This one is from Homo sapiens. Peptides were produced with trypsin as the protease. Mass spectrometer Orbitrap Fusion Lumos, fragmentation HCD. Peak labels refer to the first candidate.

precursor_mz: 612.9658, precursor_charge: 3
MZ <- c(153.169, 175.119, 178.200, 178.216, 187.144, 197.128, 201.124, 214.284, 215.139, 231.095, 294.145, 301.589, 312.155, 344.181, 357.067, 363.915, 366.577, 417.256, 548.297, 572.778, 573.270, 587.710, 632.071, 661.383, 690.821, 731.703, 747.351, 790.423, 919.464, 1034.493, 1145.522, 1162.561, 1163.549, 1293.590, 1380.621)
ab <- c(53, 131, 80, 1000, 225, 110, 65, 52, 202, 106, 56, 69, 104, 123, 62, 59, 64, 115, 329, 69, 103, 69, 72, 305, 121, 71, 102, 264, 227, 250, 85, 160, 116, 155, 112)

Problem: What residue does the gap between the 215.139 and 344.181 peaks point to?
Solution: Delta = 129.042; match: glutamate (E) (residue mass 129.043).

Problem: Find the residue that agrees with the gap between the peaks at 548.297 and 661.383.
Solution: Gap 113.086: leucine or isoleucine (L/I), residue mass 113.084.

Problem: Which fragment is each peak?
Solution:
175.12  y1
417.26  y2
548.30  y3
661.38  y4
790.42  y5
919.46  y6
1034.49  y7
1293.59  y9
1380.62  y10
690.82  y10^2+
747.35  y11^2+
215.14  b2
344.18  b3
1145.52  y8-NH3
572.78  y8-H2O^2+
573.27  y8-NH3^2+
197.13  b2-H2O
187.14  a2
201.12  internal-LS
231.10  internal-TE

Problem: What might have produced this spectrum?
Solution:
* LTELSMQDEELMK(gg)R [99%]